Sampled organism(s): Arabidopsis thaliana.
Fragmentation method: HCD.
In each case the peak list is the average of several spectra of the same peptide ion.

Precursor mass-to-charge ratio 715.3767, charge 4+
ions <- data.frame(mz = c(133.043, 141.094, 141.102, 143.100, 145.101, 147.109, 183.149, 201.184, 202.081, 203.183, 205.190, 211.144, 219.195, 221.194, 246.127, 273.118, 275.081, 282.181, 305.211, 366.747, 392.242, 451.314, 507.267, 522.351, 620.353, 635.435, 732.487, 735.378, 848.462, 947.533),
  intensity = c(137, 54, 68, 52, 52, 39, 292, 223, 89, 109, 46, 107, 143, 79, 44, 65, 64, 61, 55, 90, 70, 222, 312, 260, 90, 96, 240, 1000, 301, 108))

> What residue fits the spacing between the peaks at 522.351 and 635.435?
The difference is 113.084, which corresponds to leucine or isoleucine (L/I), residue mass 113.084.

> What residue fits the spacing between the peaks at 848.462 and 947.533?
Peak-to-peak difference 99.071; matches valine (V), residue mass 99.068.

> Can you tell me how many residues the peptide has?
21 residues in total.

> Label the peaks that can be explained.
m/z 451.314: y1
m/z 522.351: y2
m/z 635.435: y3
m/z 732.487: y4
m/z 366.747: y4++
m/z 392.242: b1
m/z 507.267: b2
m/z 620.353: b3
m/z 735.378: b4
m/z 848.462: b5
m/z 947.533: b6
m/z 183.149: internal PL-CO
m/z 202.081: internal SN
m/z 211.144: internal PL
m/z 273.118: internal SNA
m/z 275.081: internal NC[Carbamidomethyl]
m/z 282.181: internal LAP
m/z 133.043: immonium C(cam)
m/z 305.211: whole tag

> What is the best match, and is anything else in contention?
[iTRAQ8plex]-SDLDIVSNASC[Carbamidomethyl]TTNC[Carbamidomethyl]LAPLAK[iTRAQ8plex]
Probability: 0.99